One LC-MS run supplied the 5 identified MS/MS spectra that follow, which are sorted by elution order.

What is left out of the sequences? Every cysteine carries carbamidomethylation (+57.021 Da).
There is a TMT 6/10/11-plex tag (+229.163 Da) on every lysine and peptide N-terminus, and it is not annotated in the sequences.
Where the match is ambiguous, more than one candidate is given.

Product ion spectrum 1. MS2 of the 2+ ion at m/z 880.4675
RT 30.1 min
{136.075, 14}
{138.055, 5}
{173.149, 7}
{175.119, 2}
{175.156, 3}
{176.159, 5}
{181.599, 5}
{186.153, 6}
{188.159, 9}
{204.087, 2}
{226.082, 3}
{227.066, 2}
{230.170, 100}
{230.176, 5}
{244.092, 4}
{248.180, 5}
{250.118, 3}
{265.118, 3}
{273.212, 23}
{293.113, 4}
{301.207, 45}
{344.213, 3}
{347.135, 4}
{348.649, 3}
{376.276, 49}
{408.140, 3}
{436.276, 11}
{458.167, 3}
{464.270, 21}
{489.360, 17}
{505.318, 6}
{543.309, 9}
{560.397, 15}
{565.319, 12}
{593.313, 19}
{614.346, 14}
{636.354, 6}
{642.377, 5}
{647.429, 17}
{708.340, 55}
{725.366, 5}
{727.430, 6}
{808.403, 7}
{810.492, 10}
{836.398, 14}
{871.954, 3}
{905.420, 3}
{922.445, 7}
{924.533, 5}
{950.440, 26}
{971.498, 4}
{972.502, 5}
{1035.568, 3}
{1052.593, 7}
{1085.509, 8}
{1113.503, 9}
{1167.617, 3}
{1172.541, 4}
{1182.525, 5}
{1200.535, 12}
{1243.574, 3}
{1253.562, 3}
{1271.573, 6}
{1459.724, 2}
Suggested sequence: AYEDQNYSALK
Estimated confidence: 0.99
Mods: only the fixed ones; Precursor mass error: +0.6 ppm; From protein: Calpain-5 (Capn5, G3V7U6); Order not shown by the fragments: none
Peak assignments:
{136.075, 14} "imm Y"
{138.055, 5} "none"
{173.149, 7} "none"
{175.119, 2} "none"
{175.156, 3} "none"
{176.159, 5} "none"
{181.599, 5} "none"
{186.153, 6} "none"
{188.159, 9} "none"
{204.087, 2} "none"
{226.082, 3} "none"
{227.066, 2} "none"
{230.170, 100} "intact tag"
{230.176, 5} "none"
{244.092, 4} "DQ internal"
{248.180, 5} "none"
{250.118, 3} "none"
{265.118, 3} "YE-CO internal"
{273.212, 23} "a1"
{293.113, 4} "YE internal"
{301.207, 45} "b1"
{344.213, 3} "none"
{347.135, 4} "none"
{348.649, 3} "none"
{376.276, 49} "y1"
{408.140, 3} "YED internal"
{436.276, 11} "a2"
{458.167, 3} "none"
{464.270, 21} "b2"
{489.360, 17} "y2"
{505.318, 6} "none"
{543.309, 9} "none"
{560.397, 15} "y3"
{565.319, 12} "a3"
{593.313, 19} "b3"
{614.346, 14} "none"
{636.354, 6} "none"
{642.377, 5} "none"
{647.429, 17} "y4"
{708.340, 55} "b4"
{725.366, 5} "none"
{727.430, 6} "none"
{808.403, 7} "a5"
{810.492, 10} "y5"
{836.398, 14} "b5"
{871.954, 3} "precursor-NH3 2+"
{905.420, 3} "none"
{922.445, 7} "a6"
{924.533, 5} "y6"
{950.440, 26} "b6"
{971.498, 4} "none"
{972.502, 5} "none"
{1035.568, 3} "y7-NH3"
{1052.593, 7} "y7"
{1085.509, 8} "a7"
{1113.503, 9} "b7"
{1167.617, 3} "y8"
{1172.541, 4} "a8"
{1182.525, 5} "b8-H2O"
{1200.535, 12} "b8"
{1243.574, 3} "a9"
{1253.562, 3} "b9-H2O"
{1271.573, 6} "b9"
{1459.724, 2} "y10"
Further peaks fit a co-eluting peptide: NAQAIEDM[+15.9949]VGYAQETQHEK (3+), giving 505.318 (y2), 543.309 (b3), 614.346 (b4), 642.377 (y3), 727.430 (b5), 971.498 (b7)

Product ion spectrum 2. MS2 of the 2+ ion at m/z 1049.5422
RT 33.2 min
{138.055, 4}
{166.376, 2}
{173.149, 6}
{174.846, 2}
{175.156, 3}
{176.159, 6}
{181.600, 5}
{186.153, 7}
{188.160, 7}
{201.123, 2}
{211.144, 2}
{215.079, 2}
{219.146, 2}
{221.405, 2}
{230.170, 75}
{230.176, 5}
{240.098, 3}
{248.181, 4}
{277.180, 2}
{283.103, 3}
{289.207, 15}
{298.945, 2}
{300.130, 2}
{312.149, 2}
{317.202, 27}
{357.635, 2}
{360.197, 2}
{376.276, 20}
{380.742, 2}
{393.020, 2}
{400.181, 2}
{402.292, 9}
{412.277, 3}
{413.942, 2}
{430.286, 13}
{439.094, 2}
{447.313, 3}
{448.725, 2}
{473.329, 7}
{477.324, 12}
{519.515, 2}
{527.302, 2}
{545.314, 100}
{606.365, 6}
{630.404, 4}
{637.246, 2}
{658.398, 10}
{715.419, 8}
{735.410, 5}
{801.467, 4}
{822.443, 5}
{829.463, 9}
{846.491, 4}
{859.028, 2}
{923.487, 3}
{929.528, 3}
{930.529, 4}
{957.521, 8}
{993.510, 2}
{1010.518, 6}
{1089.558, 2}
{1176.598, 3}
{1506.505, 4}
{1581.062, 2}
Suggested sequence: SLDIGNQMSTSEETK
Estimated confidence: 0.99
Mods: only the fixed ones; Precursor mass error: +1.6 ppm; From protein: SCY1-like protein 2 (Scyl2, A0A0G2JVC2); Order not shown by the fragments: none
Peak assignments:
{138.055, 4} "none"
{166.376, 2} "none"
{173.149, 6} "none"
{174.846, 2} "none"
{175.156, 3} "none"
{176.159, 6} "none"
{181.600, 5} "none"
{186.153, 7} "none"
{188.160, 7} "none"
{201.123, 2} "none"
{211.144, 2} "none"
{215.079, 2} "none"
{219.146, 2} "none"
{221.405, 2} "none"
{230.170, 75} "intact tag"
{230.176, 5} "none"
{240.098, 3} "none"
{248.181, 4} "none"
{277.180, 2} "none"
{283.103, 3} "none"
{289.207, 15} "a1"
{298.945, 2} "none"
{300.130, 2} "GNQ internal"
{312.149, 2} "none"
{317.202, 27} "b1"
{357.635, 2} "none"
{360.197, 2} "none"
{376.276, 20} "y1"
{380.742, 2} "none"
{393.020, 2} "none"
{400.181, 2} "DIGN internal"
{402.292, 9} "a2"
{412.277, 3} "b2-H2O"
{413.942, 2} "none"
{430.286, 13} "b2"
{439.094, 2} "none"
{447.313, 3} "none"
{448.725, 2} "none"
{473.329, 7} "none"
{477.324, 12} "y2"
{519.515, 2} "none"
{527.302, 2} "b3-H2O"
{545.314, 100} "b3"
{606.365, 6} "y3"
{630.404, 4} "a4"
{637.246, 2} "none"
{658.398, 10} "b4"
{715.419, 8} "b5"
{735.410, 5} "y4"
{801.467, 4} "a6"
{822.443, 5} "y5"
{829.463, 9} "b6"
{846.491, 4} "none"
{859.028, 2} "none"
{923.487, 3} "y6"
{929.528, 3} "a7"
{930.529, 4} "none"
{957.521, 8} "b7"
{993.510, 2} "none"
{1010.518, 6} "y7"
{1089.558, 2} "none"
{1176.598, 3} "none"
{1506.505, 4} "none"
{1581.062, 2} "none"

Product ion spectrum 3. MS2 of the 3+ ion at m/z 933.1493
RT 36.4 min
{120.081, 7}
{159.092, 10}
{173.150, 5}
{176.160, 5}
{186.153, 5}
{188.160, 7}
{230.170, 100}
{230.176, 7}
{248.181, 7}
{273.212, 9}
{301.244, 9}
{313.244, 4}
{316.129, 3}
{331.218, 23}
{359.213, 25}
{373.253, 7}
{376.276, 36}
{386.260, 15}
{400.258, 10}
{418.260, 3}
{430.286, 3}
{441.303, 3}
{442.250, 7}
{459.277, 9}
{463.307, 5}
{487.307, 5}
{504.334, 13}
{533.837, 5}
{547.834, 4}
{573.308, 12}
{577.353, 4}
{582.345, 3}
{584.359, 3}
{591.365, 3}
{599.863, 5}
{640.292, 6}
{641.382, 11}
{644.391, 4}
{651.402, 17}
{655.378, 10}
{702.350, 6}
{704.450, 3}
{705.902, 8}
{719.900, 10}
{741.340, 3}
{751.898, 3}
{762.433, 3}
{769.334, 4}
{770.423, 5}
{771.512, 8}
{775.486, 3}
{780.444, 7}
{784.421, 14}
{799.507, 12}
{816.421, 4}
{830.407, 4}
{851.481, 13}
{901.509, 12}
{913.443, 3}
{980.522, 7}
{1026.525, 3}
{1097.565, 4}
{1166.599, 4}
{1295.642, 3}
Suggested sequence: EM[+15.9949]KPPTSQEEWEAEFQK
Estimated confidence: 0.99
Mods: oxidation on M2; Precursor mass error: +0.4 ppm; From protein: COX15 homolog, cytochrome c oxidase assembly protein (Yeast), isoform CRA_a (Cox15, A6JHD6); Order not shown by the fragments: M2-E9
Peak assignments:
{120.081, 7} "imm F"
{159.092, 10} "imm W"
{173.150, 5} "none"
{176.160, 5} "none"
{186.153, 5} "none"
{188.160, 7} "none"
{230.170, 100} "intact tag"
{230.176, 7} "none"
{248.181, 7} "none"
{273.212, 9} "none"
{301.244, 9} "none"
{313.244, 4} "none"
{316.129, 3} "none"
{331.218, 23} "a1"
{359.213, 25} "b1"
{373.253, 7} "none"
{376.276, 36} "y1"
{386.260, 15} "none"
{400.258, 10} "none"
{418.260, 3} "none"
{430.286, 3} "none"
{441.303, 3} "none"
{442.250, 7} "b2-CH4SO"
{459.277, 9} "none"
{463.307, 5} "none"
{487.307, 5} "y2-NH3"
{504.334, 13} "y2"
{533.837, 5} "none"
{547.834, 4} "none"
{573.308, 12} "none"
{577.353, 4} "none"
{582.345, 3} "none"
{584.359, 3} "none"
{591.365, 3} "none"
{599.863, 5} "none"
{640.292, 6} "PPTSQE internal"
{641.382, 11} "none"
{644.391, 4} "none"
{651.402, 17} "y3"
{655.378, 10} "none"
{702.350, 6} "none"
{704.450, 3} "none"
{705.902, 8} "none"
{719.900, 10} "none"
{741.340, 3} "none"
{751.898, 3} "b9 2+"
{762.433, 3} "y4-H2O"
{769.334, 4} "none"
{770.423, 5} "none"
{771.512, 8} "none"
{775.486, 3} "none"
{780.444, 7} "y4"
{784.421, 14} "none"
{799.507, 12} "b3-CH4SO"
{816.421, 4} "b10 2+"
{830.407, 4} "none"
{851.481, 13} "y5"
{901.509, 12} "none"
{913.443, 3} "none"
{980.522, 7} "y6"
{1026.525, 3} "none"
{1097.565, 4} "none"
{1166.599, 4} "y7"
{1295.642, 3} "y8"

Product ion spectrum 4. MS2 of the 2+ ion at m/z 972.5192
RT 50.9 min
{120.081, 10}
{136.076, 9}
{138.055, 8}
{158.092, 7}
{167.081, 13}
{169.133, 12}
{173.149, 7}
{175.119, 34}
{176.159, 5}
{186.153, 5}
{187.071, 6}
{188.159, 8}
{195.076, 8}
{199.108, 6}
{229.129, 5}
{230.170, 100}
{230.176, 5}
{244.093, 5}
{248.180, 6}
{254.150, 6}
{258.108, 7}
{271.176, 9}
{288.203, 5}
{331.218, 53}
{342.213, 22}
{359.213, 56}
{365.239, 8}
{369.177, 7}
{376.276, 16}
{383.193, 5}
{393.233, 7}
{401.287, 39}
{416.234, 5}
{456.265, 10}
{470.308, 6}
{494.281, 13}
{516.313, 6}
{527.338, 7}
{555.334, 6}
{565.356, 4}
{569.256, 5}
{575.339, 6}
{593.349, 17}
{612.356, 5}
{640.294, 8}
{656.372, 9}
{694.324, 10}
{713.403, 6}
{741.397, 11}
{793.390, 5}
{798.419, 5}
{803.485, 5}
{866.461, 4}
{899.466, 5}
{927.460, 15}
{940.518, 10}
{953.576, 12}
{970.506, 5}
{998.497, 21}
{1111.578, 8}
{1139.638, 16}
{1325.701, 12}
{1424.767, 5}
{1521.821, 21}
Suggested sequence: EPVGEGEALLGM[+15.9949]DLLR
Estimated confidence: 0.99
Mods: oxidation on M12; Precursor mass error: +0.1 ppm; Order not shown by the fragments: L10-M12
Peak assignments:
{120.081, 10} "none"
{136.076, 9} "none"
{138.055, 8} "none"
{158.092, 7} "y1-NH3"
{167.081, 13} "none"
{169.133, 12} "none"
{173.149, 7} "none"
{175.119, 34} "y1"
{176.159, 5} "none"
{186.153, 5} "none"
{187.071, 6} "none"
{188.159, 8} "none"
{195.076, 8} "none"
{199.108, 6} "none"
{229.129, 5} "none"
{230.170, 100} "intact tag"
{230.176, 5} "none"
{244.093, 5} "GEG internal"
{248.180, 6} "none"
{254.150, 6} "PVG internal"
{258.108, 7} "GEA internal"
{271.176, 9} "y2-NH3"
{288.203, 5} "y2"
{331.218, 53} "a1"
{342.213, 22} "none"
{359.213, 56} "b1"
{365.239, 8} "none"
{369.177, 7} "none"
{376.276, 16} "none"
{383.193, 5} "PVGE internal"
{393.233, 7} "none"
{401.287, 39} "y3"
{416.234, 5} "none"
{456.265, 10} "b2"
{470.308, 6} "none"
{494.281, 13} "none"
{516.313, 6} "y4"
{527.338, 7} "a3"
{555.334, 6} "b3"
{565.356, 4} "none"
{569.256, 5} "PVGEGE internal"
{575.339, 6} "none"
{593.349, 17} "none"
{612.356, 5} "b4"
{640.294, 8} "none"
{656.372, 9} "y6-CH4SO"
{694.324, 10} "none"
{713.403, 6} "a5"
{741.397, 11} "b5"
{793.390, 5} "none"
{798.419, 5} "b6"
{803.485, 5} "none"
{866.461, 4} "none"
{899.466, 5} "a7"
{927.460, 15} "b7"
{940.518, 10} "precursor-CH4SO 2+"
{953.576, 12} "y9-CH4SO"
{970.506, 5} "a8"
{998.497, 21} "b8"
{1111.578, 8} "b9"
{1139.638, 16} "y11-CH4SO"
{1325.701, 12} "y13-CH4SO"
{1424.767, 5} "y14-CH4SO"
{1521.821, 21} "y15-CH4SO"

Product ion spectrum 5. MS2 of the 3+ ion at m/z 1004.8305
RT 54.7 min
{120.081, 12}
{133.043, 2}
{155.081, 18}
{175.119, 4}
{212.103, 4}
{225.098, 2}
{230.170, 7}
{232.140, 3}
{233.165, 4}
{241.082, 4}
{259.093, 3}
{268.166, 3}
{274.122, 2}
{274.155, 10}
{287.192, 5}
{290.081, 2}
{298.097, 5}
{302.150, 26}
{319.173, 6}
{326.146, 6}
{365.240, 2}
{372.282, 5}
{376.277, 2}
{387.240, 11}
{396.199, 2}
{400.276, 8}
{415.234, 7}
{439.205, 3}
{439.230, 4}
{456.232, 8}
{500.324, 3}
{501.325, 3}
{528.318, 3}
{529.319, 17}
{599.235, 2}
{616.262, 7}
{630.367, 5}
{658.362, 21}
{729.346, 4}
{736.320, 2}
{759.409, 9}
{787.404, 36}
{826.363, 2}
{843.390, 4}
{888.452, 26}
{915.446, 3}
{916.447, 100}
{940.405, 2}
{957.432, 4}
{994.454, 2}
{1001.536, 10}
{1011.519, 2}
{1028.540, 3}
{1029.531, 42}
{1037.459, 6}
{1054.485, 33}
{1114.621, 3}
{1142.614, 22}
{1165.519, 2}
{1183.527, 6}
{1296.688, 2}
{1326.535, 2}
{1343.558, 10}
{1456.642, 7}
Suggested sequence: GIEEEEILPGFILCEPNNLCHSGR
Estimated confidence: 0.99
Mods: only the fixed ones; Precursor mass error: +0.4 ppm; From protein: G1 to S phase transition 2 (Gspt2, A0A096MJE3); Order not shown by the fragments: P9-G10, F11-I12
Peak assignments:
{120.081, 12} "imm F"
{133.043, 2} "imm C(cam)"
{155.081, 18} "PG internal"
{175.119, 4} "y1"
{212.103, 4} "PN internal"
{225.098, 2} "HS internal"
{230.170, 7} "intact tag"
{232.140, 3} "y2"
{233.165, 4} "none"
{241.082, 4} "EE-H2O internal"
{259.093, 3} "EE internal"
{268.166, 3} "LPG internal"
{274.122, 2} "LC internal"
{274.155, 10} "none"
{287.192, 5} "b1"
{290.081, 2} "CE internal"
{298.097, 5} "CH internal"
{302.150, 26} "PGF internal"
{319.173, 6} "y3"
{326.146, 6} "PNN internal"
{365.240, 2} "none"
{372.282, 5} "a2"
{376.277, 2} "none"
{387.240, 11} "none"
{396.199, 2} "none"
{400.276, 8} "b2"
{415.234, 7} "LPGF internal"
{439.205, 3} "y4-NH3"
{439.230, 4} "PNNL internal"
{456.232, 8} "y4"
{500.324, 3} "none"
{501.325, 3} "a3"
{528.318, 3} "PGFIL internal"
{529.319, 17} "b3"
{599.235, 2} "y5-NH3"
{616.262, 7} "y5"
{630.367, 5} "a4"
{658.362, 21} "b4"
{729.346, 4} "y6"
{736.320, 2} "PNNLCH internal"
{759.409, 9} "a5"
{787.404, 36} "b5"
{826.363, 2} "y7-NH3"
{843.390, 4} "y7"
{888.452, 26} "a6"
{915.446, 3} "none"
{916.447, 100} "b6"
{940.405, 2} "y8-NH3"
{957.432, 4} "y8"
{994.454, 2} "none"
{1001.536, 10} "a7"
{1011.519, 2} "b7-H2O"
{1028.540, 3} "none"
{1029.531, 42} "b7"
{1037.459, 6} "y9-NH3"
{1054.485, 33} "y9"
{1114.621, 3} "a8"
{1142.614, 22} "b8"
{1165.519, 2} "y10-H2O"
{1183.527, 6} "y10"
{1296.688, 2} "b10"
{1326.535, 2} "y11-NH3"
{1343.558, 10} "y11"
{1456.642, 7} "y12"

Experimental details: Sample organism: Rattus norvegicus. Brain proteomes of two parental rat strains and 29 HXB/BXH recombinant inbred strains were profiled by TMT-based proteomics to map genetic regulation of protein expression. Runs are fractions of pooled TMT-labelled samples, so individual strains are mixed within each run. Experimental condition: material: whole brain. Protein digestion was performed with trypsin. Measured on Orbitrap Fusion (HCD).